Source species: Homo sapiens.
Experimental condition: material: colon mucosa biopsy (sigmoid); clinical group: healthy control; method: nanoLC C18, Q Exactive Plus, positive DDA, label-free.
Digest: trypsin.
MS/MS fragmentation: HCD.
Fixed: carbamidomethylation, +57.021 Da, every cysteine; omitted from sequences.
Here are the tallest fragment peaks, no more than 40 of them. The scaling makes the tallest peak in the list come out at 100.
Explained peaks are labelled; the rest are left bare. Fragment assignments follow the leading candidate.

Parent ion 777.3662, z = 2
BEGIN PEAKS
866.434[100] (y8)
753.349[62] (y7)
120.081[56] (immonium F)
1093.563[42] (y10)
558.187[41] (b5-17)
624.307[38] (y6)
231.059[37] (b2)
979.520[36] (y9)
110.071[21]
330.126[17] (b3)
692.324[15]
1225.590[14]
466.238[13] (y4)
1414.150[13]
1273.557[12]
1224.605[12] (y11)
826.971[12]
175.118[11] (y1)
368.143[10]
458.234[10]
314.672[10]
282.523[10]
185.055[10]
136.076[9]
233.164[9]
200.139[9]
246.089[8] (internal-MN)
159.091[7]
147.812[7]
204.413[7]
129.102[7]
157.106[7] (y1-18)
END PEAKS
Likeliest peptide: N[Deamidated]DVMNLLESAGFSR
Match confidence: 99%
Molecular formula: C65H104N18O24S | Calculated monoisotopic mass: 1552.7192 Da | Mass error: -0.8 ppm | Protein match: Structural maintenance of chromosomes protein 3 (SMC3, Q9UQE7) | Position in protein: 119-132 | Taxon: Homo sapiens | Order taken from the database: N1-D2, S9-A10, G11-S13